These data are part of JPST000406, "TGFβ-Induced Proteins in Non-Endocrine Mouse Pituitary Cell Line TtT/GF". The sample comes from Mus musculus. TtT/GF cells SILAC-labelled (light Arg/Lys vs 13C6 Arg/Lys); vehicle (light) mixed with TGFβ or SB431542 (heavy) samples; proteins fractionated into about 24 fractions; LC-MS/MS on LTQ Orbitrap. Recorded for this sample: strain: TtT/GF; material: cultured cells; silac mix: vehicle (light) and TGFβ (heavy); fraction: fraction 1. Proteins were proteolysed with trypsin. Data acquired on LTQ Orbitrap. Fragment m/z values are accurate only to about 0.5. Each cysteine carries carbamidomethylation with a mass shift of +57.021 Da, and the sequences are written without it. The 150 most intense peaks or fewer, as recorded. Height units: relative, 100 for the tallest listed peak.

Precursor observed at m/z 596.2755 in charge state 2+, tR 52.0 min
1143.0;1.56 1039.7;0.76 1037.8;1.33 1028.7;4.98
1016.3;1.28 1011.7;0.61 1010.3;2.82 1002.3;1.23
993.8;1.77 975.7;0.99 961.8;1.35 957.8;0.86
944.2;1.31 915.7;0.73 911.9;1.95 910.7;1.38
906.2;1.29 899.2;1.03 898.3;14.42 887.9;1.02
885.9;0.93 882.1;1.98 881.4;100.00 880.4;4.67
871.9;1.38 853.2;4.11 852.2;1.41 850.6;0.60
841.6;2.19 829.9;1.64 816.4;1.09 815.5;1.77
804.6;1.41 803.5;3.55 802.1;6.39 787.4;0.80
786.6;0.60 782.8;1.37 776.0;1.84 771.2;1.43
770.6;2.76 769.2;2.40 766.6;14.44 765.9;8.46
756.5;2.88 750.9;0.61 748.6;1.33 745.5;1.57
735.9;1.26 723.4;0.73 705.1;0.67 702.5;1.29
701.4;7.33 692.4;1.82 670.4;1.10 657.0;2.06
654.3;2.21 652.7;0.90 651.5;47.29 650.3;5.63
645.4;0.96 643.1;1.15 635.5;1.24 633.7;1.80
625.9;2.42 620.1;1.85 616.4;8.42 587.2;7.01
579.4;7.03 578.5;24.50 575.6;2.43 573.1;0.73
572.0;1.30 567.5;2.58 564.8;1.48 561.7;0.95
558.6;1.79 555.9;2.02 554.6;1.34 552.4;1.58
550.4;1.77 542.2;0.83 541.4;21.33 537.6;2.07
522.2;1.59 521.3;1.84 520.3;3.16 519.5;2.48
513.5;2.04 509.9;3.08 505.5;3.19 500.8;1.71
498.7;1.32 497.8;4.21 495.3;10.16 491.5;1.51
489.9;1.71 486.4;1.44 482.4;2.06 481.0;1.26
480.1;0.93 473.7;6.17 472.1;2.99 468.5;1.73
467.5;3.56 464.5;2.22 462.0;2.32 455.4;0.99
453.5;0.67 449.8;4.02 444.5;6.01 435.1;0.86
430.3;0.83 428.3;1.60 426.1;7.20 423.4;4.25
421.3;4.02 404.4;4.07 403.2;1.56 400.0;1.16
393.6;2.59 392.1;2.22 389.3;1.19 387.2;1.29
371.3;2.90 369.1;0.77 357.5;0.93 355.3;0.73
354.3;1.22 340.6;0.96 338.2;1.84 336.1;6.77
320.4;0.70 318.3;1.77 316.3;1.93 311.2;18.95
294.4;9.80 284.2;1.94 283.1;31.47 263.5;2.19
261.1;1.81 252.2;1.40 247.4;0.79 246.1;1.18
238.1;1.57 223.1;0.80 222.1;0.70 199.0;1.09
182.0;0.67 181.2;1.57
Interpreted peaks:
ion	m/z
y2 +LR(+6.02)	294.4
y3 +E	423.4
y5 +PM	651.5
y6 +D	766.6
y7 +D	881.4
y8 +F	1028.7
b2 +YF	311.2
b4 +DD	541.4
b7 +PME	898.3
b7-H2O	880.4
a2	283.1
b4 M+1	542.2
b7 M+1	899.2
Proposed sequence: YFDDPMELR(+6.02)
Chance of being right: 99%
PTMs: a heavy SILAC label on R9
Formula: C47[13C]6H76N12O17S
Monoisotopic mass: 1190.5373 Da
Mass error: -0.7 ppm
Matched intensity: 46%
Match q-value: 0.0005
Observed mass: 1190.536 Da